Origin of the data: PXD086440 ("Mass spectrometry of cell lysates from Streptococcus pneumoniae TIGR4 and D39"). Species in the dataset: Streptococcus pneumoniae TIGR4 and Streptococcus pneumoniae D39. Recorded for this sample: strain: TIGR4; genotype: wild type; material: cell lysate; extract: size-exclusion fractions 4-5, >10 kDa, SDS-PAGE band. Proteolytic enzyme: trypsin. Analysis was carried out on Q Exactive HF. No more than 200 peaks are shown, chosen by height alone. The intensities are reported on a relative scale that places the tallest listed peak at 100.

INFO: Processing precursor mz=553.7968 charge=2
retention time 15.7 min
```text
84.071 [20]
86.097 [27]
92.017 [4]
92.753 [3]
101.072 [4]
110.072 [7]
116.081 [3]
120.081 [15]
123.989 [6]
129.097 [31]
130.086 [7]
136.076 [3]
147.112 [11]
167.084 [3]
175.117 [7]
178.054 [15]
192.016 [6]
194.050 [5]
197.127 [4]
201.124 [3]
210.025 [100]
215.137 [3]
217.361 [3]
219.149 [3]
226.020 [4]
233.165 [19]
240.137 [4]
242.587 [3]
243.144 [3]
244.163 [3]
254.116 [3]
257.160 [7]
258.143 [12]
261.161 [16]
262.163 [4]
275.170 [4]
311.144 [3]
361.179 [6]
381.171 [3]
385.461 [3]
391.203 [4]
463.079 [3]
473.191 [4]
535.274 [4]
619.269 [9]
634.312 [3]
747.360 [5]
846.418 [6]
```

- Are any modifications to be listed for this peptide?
  No, there is none to report.

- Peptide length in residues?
  9 amino acid residues.

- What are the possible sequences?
  1) LFVKDNDQK (0.99)

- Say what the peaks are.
  86.097: imm L/I | 233.165: a2+ | 261.161: b2+ | 120.081: imm F | 258.143: y2-NH3+ | 147.112: y1+ | 619.269: y5+ | 130.086: y1-NH3+ | 257.160: y2-H2O+ | 846.418: y7+ | 747.360: y6+ | 275.170: y2+ | 101.072: imm Q | 262.163: b2+ M+1 | 243.144: b2-H2O+

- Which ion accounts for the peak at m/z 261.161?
  The annotation at m/z 261.161 is b2+, which stands for the first 2 residues (LF), charge 1+.

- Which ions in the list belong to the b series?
  b2.

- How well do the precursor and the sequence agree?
  The mass error is +2.1 ppm, as the calculated m/z is 553.7957.

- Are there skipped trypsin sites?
  1 missed: after K4.